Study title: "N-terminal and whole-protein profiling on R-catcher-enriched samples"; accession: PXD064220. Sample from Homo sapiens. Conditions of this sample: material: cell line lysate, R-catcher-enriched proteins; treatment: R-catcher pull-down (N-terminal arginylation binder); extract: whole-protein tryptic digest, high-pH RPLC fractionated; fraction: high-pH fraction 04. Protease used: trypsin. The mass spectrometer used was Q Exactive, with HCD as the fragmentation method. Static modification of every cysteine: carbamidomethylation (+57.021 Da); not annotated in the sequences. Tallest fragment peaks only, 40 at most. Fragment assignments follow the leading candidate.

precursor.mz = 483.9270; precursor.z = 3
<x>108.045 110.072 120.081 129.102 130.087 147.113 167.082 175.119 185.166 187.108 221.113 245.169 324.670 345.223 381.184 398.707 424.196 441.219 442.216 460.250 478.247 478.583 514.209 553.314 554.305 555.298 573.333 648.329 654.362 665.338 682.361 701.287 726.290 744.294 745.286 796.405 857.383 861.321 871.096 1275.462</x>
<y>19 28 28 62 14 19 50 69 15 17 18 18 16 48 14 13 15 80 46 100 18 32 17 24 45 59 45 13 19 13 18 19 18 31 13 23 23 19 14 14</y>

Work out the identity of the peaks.
- 175.119: y1
- 441.219: y3
- 221.113: y3^2+
- 554.305: y4
- 682.361: y5
- 796.405: y6
- 398.707: y6^2+
- 442.216: b4
- 555.298: b5
- 654.362: b6
- 665.338: y5-NH3
- 424.196: b4-H2O
- 478.247: prec-NH3^3+
- 110.072: imm. H

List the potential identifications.
1. (-17.03)-QMKALVNQLHER: 0.99

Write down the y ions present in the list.
y1, y3, y4, y5 and y6.

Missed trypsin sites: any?
1 skipped, after K3.

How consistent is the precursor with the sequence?
m/z (calc) = 483.9259; error = +2.3 ppm.

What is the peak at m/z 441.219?
The peak at m/z 441.219 is the ion y3, which here means the last 3 residues (HER), charge 1+.